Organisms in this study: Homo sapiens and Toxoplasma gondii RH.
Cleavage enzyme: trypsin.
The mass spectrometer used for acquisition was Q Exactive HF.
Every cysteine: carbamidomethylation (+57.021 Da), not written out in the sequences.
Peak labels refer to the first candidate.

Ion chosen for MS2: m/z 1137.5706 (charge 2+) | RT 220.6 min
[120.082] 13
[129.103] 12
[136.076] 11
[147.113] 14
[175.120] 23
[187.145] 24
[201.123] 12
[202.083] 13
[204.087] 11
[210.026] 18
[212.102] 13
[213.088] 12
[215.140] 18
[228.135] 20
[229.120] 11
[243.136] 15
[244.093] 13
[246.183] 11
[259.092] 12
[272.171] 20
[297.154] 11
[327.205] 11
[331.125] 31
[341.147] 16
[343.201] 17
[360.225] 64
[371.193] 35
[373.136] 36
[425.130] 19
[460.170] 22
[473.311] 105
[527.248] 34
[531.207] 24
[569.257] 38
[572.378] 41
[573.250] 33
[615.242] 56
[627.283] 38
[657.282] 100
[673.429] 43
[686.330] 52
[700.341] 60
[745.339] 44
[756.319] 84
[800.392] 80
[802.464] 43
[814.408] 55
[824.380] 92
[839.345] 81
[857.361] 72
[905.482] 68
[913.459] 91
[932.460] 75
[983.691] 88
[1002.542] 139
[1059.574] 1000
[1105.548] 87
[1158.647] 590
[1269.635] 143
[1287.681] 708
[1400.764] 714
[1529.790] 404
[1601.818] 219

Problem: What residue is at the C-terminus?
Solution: Lysine, i.e. K.

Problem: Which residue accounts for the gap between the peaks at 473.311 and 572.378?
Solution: The gap is 99.067, which matches valine (V), residue mass 99.068.

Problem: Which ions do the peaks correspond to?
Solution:
y1-H2O 129.103
y1 147.113
a2 187.145
internal LS 201.123
internal SN 202.083
b2 215.140
internal LN 228.135
internal EV 229.120
internal EL 243.136
internal NE 244.093
y2 246.183
internal EE 259.092
internal VLN 327.205
internal SNE 331.125
y3-NH3 343.201
y3 360.225
internal NEE 373.136
internal SNEE 460.170
y4 473.311
b5-H2O 527.248
y5 572.378
b6-NH3 657.282
y6 673.429
b7 745.339
y7 802.464
b8-NH3 857.361
y9 1002.542
y10 1059.574
y11 1158.647
y12 1287.681
y13 1400.764
y14 1529.790

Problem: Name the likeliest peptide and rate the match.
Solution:
1. TLSNEEAELEVGAEETVLNVK	0.99